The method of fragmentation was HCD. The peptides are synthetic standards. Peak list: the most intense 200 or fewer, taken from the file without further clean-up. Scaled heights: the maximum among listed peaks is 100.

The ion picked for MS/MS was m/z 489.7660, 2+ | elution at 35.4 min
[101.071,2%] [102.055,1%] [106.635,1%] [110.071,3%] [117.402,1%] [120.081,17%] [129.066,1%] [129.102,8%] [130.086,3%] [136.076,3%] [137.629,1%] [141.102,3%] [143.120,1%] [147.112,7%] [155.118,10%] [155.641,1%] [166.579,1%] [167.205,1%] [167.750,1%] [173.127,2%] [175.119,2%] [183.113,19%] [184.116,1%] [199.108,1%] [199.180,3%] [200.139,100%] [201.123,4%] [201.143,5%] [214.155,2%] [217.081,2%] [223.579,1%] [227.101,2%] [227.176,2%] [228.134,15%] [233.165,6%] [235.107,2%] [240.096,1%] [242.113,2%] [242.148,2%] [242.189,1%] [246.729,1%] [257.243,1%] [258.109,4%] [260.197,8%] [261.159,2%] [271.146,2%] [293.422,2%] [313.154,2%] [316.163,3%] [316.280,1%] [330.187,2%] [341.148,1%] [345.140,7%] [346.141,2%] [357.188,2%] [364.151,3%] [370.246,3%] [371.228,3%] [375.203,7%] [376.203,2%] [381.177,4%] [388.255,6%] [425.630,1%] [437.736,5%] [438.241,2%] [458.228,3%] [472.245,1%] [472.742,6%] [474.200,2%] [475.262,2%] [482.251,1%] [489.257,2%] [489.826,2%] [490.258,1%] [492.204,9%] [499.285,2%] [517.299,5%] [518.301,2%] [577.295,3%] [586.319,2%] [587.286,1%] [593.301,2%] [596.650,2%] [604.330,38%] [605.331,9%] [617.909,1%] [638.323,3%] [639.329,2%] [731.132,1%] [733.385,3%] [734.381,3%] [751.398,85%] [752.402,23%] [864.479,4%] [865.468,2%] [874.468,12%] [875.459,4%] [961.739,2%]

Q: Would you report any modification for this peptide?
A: The answer is no.

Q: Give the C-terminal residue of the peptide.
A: Lysine (K)

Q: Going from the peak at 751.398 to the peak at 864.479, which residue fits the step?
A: The spacing of 113.081 matches leucine or isoleucine (L/I), whose residue mass is 113.084.

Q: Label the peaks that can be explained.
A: 147.11: y1 +K; 260.20: y2 +L; 388.26: y3 +Q; 517.30: y4 +E; 604.33: y5 +S; 751.40: y6 +F; 864.48: y7 +L; 228.13: b2 +NL; 375.20: b3 +F; 129.10: y1-18; 130.09: y1-17; 370.25: y3-18; 371.23: y3-17; 499.29: y4-18; 586.32: y5-18; 733.39: y6-18; 357.19: b3-18; 200.14: a2; 214.16: int(QL-28); 217.08: int(SE); 233.17: int(LF-28); 235.11: int(FS); 240.10: int(EQ-18); 242.15: int(QL); 258.11: int(EQ); 261.16: int(LF); 345.14: int(SEQ); 346.14: int(FSE-18); 364.15: int(FSE); 101.07: imm(Q); 102.06: imm(E); 120.08: imm(F); 201.14: a2+i; 376.20: b3+i; 518.30: y4+i; 605.33: y5+i; 752.40: y6+i

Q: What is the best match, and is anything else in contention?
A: NLFSEQLK
Estimated confidence: 99%
Alternative assignments: none in contention

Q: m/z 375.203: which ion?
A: At m/z 375.203 the ion is b3, which denotes the first 3 residues (NLF), charge 1+.

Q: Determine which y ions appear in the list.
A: y1, y2, y3, y4, y5, y6 and y7.

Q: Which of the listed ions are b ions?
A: b2 and b3.

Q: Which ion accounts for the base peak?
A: m/z 200.139 is due to a2, that is, the first 2 residues (NL), charge 1+, minus CO.